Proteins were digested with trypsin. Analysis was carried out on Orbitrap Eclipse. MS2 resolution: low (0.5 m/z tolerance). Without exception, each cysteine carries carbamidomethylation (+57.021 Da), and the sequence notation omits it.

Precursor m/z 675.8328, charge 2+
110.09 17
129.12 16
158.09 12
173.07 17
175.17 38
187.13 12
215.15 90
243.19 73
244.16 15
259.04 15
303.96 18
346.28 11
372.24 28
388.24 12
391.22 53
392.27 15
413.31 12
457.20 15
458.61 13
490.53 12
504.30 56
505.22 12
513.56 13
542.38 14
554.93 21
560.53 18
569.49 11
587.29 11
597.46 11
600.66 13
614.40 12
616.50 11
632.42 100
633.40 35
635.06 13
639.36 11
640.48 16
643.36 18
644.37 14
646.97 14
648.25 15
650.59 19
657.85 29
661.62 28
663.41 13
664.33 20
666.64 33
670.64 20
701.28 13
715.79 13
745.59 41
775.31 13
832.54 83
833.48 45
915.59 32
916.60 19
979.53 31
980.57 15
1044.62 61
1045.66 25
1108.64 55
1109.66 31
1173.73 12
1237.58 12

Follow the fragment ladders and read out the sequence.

A neutral mass of 1349.651 Da follows from the precursor at m/z 675.8328 with charge 2+.

y ions read from the C-terminal end; the starting point is water plus a proton (19.018):
y1 175.17: +156.15 = R
y3 391.22: +216.05 = a gap, perhaps D + T, or E + S
y4 504.30: +113.08 = L/I
y5 632.42: +128.12 = K/Q
y6 745.59: +113.17 = L/I
y7 832.54: +86.95 = S
y8 979.53: +146.99 = perhaps F, or M(+15.99)
y9 1108.64: +129.11 = E
y10 1237.58: +128.94 = E
Last y ion to MH+: 113.08 = L/I

b ions in order from the N-terminus, measured from a proton (1.007):
b2 243.19: +242.18 = a gap, perhaps E + L/I, or K/Q + N
b3 372.24: +129.05 = E

Together the steps give LEE[146.99 Da]SL(K/Q)L[216.05 Da]R, with each open stretch written as its mass. Read L as L or I.

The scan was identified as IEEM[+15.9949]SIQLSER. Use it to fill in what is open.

Gap 146.99 -> M[+15.9949] (147.035)
Gap 216.05 -> SE (216.075)
Total: 1349.650 Da calculated, 1349.651 Da from the precursor.

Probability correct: 0.99
What each peak is:
* 175.17 = y1
* 391.22 = y3
* 504.30 = y4
* 632.42 = y5
* 745.59 = y6
* 832.54 = y7
* 979.53 = y8
* 490.53 = y8^2+
* 1108.64 = y9
* 554.93 = y9^2+
* 1237.58 = y10
* 243.19 = b2
* 372.24 = b3
* 614.40 = y5-H2O
* 701.28 = b6-H2O
* 215.15 = a2
* 666.64 = precursor-H2O^2+
* 392.27 = y3 iso1
* 505.22 = y4 iso1
* 633.40 = y5 iso1
* 833.48 = y7 iso1
* 980.57 = y8 iso1
* 1109.66 = y9 iso1